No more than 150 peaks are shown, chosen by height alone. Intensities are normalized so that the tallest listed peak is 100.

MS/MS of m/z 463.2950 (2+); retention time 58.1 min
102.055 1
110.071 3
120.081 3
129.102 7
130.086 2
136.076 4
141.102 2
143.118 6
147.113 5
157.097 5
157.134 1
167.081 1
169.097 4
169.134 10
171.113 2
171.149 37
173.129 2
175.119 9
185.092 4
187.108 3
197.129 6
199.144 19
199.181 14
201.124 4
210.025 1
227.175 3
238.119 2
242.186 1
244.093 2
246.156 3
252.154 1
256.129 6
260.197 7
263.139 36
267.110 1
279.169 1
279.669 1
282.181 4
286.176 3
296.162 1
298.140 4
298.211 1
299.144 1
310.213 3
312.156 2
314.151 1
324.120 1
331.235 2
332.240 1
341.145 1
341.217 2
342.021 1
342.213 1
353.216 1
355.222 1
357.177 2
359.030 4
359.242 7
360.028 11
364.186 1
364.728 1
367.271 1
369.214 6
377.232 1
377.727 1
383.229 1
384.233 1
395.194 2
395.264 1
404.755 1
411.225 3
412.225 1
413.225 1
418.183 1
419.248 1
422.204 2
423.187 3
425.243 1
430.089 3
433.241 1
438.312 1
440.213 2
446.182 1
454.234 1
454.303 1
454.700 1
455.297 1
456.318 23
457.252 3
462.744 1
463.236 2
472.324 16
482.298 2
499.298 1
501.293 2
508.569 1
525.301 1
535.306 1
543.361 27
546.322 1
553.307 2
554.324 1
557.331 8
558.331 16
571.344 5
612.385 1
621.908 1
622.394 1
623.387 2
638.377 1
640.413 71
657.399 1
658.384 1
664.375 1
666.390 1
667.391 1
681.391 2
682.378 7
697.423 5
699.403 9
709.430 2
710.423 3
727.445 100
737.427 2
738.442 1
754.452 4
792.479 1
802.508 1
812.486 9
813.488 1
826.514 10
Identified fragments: 175.119 y1+ | 246.156 y2+ | 359.242 y3+ | 472.324 y4+ | 543.361 y5+ | 640.413 y6+ | 727.445 y7+ | 826.514 y8+ | 199.144 b2+ | 286.176 b3+ | 383.229 b4+ | 342.213 y3-NH3+ | 455.297 y4-NH3+ | 623.387 y6-NH3+ | 709.430 y7-H2O+ | 710.423 y7-NH3+ | 355.222 y7-H2O++ | 404.755 y8-H2O++ | 171.149 a2+ | 141.102 internal PA-CO | 157.097 internal SP-CO | 167.081 internal SP-H2O | 169.097 internal PA | 185.092 internal SP | 187.108 internal VS | 199.181 internal LI-CO | 227.175 internal LI | 238.119 internal SPA-H2O | 256.129 internal SPA | 282.181 internal PAL | 298.211 internal ALI | 369.214 internal SPAL | 395.264 internal PALI | 384.233 b4+ isotope
Ranking:
1. VVSPALIAR (confidence 99%)
Molecular formula: C42H76N12O11
Precursor mass error: -0.2 ppm
Bond coverage: 8 of 8
Protein: Uncharacterized protein (g.33672, A0A1B6EQ30)
Position in protein: 373-381

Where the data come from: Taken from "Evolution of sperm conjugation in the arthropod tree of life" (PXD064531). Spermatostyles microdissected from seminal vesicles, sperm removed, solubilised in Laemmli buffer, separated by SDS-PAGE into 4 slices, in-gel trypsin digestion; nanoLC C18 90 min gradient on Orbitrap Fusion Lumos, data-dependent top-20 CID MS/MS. The sample: organism: Cuerna striata; material: spermatostyles (pooled from several males); extract: SDS-PAGE gel slice, in-gel tryptic digest; fraction: gel slice 2. The digest was prepared with trypsin. Note that the instrument was Orbitrap Fusion Lumos.